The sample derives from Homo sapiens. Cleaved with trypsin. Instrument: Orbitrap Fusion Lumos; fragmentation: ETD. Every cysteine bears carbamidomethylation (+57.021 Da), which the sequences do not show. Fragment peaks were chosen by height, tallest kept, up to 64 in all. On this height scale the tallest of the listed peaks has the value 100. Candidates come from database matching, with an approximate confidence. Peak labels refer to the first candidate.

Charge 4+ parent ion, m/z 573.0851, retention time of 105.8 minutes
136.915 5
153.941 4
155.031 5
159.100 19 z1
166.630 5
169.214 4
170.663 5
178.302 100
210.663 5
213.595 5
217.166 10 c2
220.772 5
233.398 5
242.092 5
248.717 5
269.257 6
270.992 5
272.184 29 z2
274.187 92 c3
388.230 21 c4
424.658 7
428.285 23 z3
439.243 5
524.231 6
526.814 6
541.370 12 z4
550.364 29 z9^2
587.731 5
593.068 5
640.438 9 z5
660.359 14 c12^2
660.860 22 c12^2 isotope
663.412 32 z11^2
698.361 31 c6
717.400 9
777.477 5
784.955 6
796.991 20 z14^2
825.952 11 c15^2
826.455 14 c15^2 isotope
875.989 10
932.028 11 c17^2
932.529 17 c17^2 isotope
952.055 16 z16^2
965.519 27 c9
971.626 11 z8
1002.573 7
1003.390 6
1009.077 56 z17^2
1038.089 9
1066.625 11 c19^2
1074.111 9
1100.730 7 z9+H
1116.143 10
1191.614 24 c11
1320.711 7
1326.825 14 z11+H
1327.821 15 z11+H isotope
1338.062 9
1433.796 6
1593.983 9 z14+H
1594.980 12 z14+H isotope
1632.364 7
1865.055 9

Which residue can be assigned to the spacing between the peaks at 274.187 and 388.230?
Taking the difference yields 114.043, in agreement with asparagine (N), residue mass 114.043.

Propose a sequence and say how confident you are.
KAGNFYVPAEPKLAFVIRIR, probability 99%

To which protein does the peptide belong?
Large ribosomal subunit protein uL30 (RPL7, P18124), residues 77 to 96.

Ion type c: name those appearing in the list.
c2, c3, c4, c6, c9, c11, c12, c15, c17 and c19.